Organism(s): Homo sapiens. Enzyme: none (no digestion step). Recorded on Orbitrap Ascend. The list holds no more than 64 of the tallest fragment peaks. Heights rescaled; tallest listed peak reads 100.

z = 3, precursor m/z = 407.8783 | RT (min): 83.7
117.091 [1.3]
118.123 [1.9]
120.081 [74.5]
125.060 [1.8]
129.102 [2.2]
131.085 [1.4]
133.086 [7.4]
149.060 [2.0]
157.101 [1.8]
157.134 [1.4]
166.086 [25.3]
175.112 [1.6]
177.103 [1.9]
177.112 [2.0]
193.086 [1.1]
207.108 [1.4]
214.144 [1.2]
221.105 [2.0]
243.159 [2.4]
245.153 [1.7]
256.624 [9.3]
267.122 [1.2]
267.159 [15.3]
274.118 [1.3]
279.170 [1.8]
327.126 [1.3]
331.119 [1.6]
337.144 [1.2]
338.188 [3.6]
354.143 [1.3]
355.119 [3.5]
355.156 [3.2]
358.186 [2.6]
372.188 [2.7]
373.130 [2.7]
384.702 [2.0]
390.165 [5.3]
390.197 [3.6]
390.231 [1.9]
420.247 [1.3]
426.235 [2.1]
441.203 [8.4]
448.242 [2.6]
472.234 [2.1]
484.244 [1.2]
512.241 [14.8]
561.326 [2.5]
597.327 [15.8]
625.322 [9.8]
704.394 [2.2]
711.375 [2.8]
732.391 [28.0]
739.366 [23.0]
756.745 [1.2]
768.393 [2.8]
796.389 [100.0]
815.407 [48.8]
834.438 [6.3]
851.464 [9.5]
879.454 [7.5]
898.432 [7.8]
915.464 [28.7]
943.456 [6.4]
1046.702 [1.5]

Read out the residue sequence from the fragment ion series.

The precursor has m/z 407.8783 and charge 3+, which gives a neutral mass of 1220.613 Da.

y series, read from the C-terminus, beginning at water plus a proton (19.018):
y1 166.086: +147.068 = F
y2 279.170: +113.084 = L/I
y3 426.235: +147.065 = F
Interval from the last y ion to the full peptide (MH+): 795.39 = a gap of unknown composition

b-ion series, N-terminus onward, starting at 1.007 (a proton):
b ion 441.203: +440.196 = a gap of unknown composition
b ion 512.241: +71.038 = A
b ion 625.322: +113.081 = L/I
b ion 739.366: +114.044 = N
b ion 796.389: +57.023 = G
b ion 943.456: +147.067 = F
Remaining mass between the last b ion and MH+ - H2O: 260.15 = a gap consistent with F + L/I

Result: [gap 440.196]ALNGFLF, incomplete where a mass is shown. L is written for L/I.

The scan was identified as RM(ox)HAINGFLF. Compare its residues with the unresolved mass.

440.196 Da is RM(ox)H, whose residues add up to 440.195.
Peptide mass: 1220.612 Da (calculated).

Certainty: 0.99
Assignments:
mz,ion
120.081,F immonium
166.086,y1+
221.105,b3++
256.624,b4++
279.170,y2+
426.235,y3+
441.203,b3+
448.242,b4-CH4SO+
472.234,b8++
484.244,a4+
512.241,b4+
561.326,b5-CH4SO+
597.327,a5+
625.322,b5+
711.375,a6+
732.391,b7-CH4SO+
739.366,b6+
768.393,a7+
796.389,b7+
879.454,b8-CH4SO+
915.464,a8+
943.456,b8+